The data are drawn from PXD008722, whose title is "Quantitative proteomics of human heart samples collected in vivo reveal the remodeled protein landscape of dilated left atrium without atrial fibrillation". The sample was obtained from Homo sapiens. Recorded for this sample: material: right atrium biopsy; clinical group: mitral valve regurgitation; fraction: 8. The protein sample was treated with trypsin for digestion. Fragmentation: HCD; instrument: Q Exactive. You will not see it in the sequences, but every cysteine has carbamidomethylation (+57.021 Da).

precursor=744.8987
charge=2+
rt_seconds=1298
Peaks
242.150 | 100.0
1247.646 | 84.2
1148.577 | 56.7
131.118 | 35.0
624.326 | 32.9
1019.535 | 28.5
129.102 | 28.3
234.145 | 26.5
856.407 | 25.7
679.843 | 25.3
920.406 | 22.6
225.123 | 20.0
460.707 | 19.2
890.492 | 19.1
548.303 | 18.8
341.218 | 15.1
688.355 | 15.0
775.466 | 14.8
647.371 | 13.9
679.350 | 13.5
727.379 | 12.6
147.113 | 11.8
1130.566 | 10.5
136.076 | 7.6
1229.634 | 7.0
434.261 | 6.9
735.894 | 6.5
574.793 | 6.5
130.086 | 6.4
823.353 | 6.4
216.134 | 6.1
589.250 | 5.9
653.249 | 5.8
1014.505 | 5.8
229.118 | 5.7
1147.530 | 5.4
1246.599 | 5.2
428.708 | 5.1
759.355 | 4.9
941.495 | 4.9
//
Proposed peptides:
1) LQVEEDKVNSLSK - confident, 99%
PTMs: none
Precursor mass error: -0.2 ppm
Share of listed intensity explained: 78%
Bond coverage: 11 of 12
Source protein: Myosin-6 (MYH6, P13533)
Taxon: Homo sapiens
Neutral mass: 1487.783 Da
Stretches of unproven order: S10-L11
Matched peaks:
mz,ion
147.113,y1
234.145,y2
434.261,y4
548.303,y5
647.371,y6
775.466,y7
890.492,y8
1019.535,y9
1148.577,y10
574.793,y10²⁺
1247.646,y11
624.326,y11²⁺
688.355,y12²⁺
242.150,b2
341.218,b3
941.495,b8
129.102,y1-H2O
130.086,y1-NH3
216.134,y2-H2O
1130.566,y10-H2O
1229.634,y11-H2O
679.350,y12-H2O²⁺
679.843,y12-NH3²⁺
225.123,b2-NH3
735.894,parent-H2O²⁺
229.118,int VE